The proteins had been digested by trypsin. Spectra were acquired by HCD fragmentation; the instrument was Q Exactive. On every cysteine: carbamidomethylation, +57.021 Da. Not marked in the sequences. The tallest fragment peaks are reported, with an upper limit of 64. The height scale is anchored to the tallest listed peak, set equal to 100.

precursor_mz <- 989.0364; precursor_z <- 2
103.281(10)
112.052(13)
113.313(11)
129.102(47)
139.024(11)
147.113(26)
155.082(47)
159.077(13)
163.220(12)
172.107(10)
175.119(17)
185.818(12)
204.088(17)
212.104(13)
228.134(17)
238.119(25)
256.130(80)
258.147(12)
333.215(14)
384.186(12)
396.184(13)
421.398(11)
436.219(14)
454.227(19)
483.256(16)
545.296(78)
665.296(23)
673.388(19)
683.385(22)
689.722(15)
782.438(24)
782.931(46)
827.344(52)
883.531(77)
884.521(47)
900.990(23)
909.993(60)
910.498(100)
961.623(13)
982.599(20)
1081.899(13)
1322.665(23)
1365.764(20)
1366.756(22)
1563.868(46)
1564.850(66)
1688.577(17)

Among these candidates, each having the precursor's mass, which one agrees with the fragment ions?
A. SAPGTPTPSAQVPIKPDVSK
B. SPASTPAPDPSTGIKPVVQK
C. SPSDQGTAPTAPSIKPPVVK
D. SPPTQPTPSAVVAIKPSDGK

A
How many b and y ions match? 13 for A, 4 for B, 1 for C and 1 for D.

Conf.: 99%
Fragment assignments: {"910.498": "y18 2+ isotope", "256.130": "b3", "545.296": "y5", "883.531": "y8", "909.993": "y18 2+", "129.102": "y1-H2O", "155.082": "int. PG", "1563.868": "y15", "147.113": "y1", "238.119": "b3-H2O", "782.438": "y15 2+", "900.990": "y18-H2O 2+", "1366.756": "y13 isotope", "683.385": "y13 2+", "1365.764": "y13", "982.599": "y9", "454.227": "int. PGTPT", "673.388": "y6", "228.134": "a3", "483.256": "int. PSAQV", "333.215": "y3", "396.184": "b5-H2O", "159.077": "b2", "384.186": "int. PSAQ"}